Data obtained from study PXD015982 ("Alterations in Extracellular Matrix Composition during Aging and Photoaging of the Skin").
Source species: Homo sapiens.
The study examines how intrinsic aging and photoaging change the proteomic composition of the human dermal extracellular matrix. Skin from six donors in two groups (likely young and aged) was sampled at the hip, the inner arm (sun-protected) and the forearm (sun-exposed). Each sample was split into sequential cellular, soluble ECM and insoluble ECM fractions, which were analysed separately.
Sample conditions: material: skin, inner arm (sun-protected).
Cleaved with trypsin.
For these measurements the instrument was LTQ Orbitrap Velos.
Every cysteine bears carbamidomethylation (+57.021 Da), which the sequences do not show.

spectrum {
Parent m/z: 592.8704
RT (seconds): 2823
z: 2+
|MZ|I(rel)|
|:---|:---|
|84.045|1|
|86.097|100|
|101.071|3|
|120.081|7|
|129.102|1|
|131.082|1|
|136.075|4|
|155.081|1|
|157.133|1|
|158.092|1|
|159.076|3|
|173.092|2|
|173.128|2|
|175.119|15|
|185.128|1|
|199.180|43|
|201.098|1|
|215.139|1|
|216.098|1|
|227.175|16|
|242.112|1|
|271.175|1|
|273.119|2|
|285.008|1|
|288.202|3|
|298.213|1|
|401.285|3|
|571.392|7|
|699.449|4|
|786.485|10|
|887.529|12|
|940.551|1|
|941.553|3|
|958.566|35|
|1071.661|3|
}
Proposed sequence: IIATSQGLLIR, probability 99%
Calculated monoisotopic mass: 1183.7289 Da
Bonds covered: 8 of 10
Source protein: Semaphorin-3C (SEMA3C, Q99985)
Precursor neutral mass: 1183.726 Da
Residues whose order the peaks leave open: G7-L8
Peak identities: {"y1": 175.12, "y2": 288.20, "y3": 401.29, "y5": 571.39, "y6": 699.45, "y7": 786.49, "y8": 887.53, "y9": 958.57, "b2": 227.18, "b3": 298.21, "y1-NH3": 158.09, "y2-NH3": 271.18, "y9-H2O": 940.55, "a2": 199.18, "AT-H2O internal": 155.08, "IA-CO internal": 157.13, "AT internal": 173.09, "IA internal": 185.13, "SQ internal": 216.10, "SQG internal": 273.12, "imm Q-NH3": 84.05, "imm L/I": 86.10, "imm Q": 101.07}